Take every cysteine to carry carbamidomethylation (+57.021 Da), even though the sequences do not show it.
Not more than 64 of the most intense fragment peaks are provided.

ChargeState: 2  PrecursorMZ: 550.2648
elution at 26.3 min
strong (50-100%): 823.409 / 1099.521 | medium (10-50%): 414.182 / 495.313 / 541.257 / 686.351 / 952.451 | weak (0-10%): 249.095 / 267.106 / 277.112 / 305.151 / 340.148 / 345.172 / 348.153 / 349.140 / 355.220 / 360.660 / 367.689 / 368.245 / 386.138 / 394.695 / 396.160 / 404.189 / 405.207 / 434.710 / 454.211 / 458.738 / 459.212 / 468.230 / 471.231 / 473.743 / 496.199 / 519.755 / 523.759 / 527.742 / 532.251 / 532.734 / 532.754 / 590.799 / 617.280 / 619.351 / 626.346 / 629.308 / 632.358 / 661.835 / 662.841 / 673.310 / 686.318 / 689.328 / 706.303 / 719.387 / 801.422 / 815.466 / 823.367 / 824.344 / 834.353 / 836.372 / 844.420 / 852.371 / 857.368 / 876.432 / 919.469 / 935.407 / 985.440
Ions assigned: {"b3": 414.182, "p-18^2": 541.257, "y6": 686.351, "y7": 823.409, "b7-18": 834.353, "b7": 852.371, "b8-18": 935.407, "y8": 952.451, "p": 1099.521}
Plausible peptides:
#1 FEHGFSFTK, probability 0.98
Formula: C53H70N12O14 | Theoretical neutral mass: 1098.5134 Da | Precursor mass error: +1.5 ppm | Bonds covered: 4 of 8 | Protein's organism: Caulobacter vibrioides | Order taken from the database: G4-F7, T8-K9

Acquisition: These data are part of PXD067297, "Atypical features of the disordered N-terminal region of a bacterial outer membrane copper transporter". The sample was sourced from Caulobacter vibrioides NA1000. Cleavage enzyme: trypsin. The mass spectrometer used for acquisition was timsTOF Pro.